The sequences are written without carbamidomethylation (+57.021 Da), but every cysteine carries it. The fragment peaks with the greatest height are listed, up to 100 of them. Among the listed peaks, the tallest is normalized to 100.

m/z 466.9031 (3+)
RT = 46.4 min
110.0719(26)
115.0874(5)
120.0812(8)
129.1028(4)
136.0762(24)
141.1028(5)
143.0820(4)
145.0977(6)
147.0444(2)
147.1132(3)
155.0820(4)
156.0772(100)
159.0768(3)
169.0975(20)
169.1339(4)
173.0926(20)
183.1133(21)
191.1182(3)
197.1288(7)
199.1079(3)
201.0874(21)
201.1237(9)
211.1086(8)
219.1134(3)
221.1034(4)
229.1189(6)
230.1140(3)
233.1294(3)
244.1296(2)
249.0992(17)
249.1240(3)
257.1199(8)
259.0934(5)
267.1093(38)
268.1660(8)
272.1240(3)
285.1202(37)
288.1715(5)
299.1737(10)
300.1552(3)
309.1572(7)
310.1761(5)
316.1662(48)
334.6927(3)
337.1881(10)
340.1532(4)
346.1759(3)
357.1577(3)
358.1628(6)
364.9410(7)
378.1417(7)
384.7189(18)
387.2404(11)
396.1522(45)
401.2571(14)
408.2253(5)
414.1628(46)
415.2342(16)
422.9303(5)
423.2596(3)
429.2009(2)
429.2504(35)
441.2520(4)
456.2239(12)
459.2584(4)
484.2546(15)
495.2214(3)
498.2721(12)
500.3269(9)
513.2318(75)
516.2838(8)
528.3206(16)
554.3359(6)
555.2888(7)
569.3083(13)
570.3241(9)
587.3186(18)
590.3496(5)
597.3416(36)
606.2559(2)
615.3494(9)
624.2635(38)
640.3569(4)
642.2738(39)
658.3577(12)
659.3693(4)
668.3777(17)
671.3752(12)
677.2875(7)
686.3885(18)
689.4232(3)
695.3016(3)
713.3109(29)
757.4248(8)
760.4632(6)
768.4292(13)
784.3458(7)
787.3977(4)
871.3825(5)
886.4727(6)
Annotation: 156.0772: y1 +H, 285.1202: y2 +E, 414.1628: y3 +E, 513.2318: y4 +V, 257.1199: y4++, 642.2738: y5 +E, 713.3109: y6 +A, 357.1577: y6++, 784.3458: y7 +A, 871.3825: y8 +S, 197.1288: b2 +VP, 268.1660: b3 +A, 415.2342: b4 +F, 528.3206: b5 +L, 615.3494: b6 +S, 686.3885: b7 +A, 757.4248: b8 +A, 886.4727: b9 +E, 267.1093: y2-H2O, 396.1522: y3-H2O, 495.2214: y4-H2O, 624.2635: y5-H2O, 695.3016: y6-H2O, 597.3416: b6-H2O, 668.3777: b7-H2O, 169.1339: a2, 387.2404: a4, 500.3269: a5, 115.0874: int. AA-CO, 141.1028: int. PA-CO, 143.0820: int. AA, 159.0768: int. SA, 169.0975: int. PA, 173.0926: int. AE-CO, 183.1133: int. LS-H2O, 191.1182: int. AF-CO, 201.0874: int. AE, 201.1237: int. LS, 211.1086: int. EV-H2O, 219.1134: int. AF, 229.1189: int. EV, 230.1140: int. SAA, 259.0934: int. EE, 272.1240: int. AAE, 300.1552: int. AEV, 316.1662: int. PAF, 340.1532: int. EVE-H2O, 358.1628: int. EVE, 429.2009: int. AEVE, 429.2504: int. PAFL, 516.2838: int. PAFLS, 587.3186: int. PAFLSA, 110.0719: immonium H, 120.0812: immonium F
Match: VPAFLSAAEVEEH
Est. probability: 99%
Modifications: none | Formula: C63H95N15O21 | Intensity explained: 74% | Source protein: Ketimine reductase mu-crystallin (CRYM, Q14894) | Organism: Homo sapiens | Neutral mass: 1397.687 Da

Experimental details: Material from Homo sapiens was analysed. Spectra were acquired by HCD fragmentation.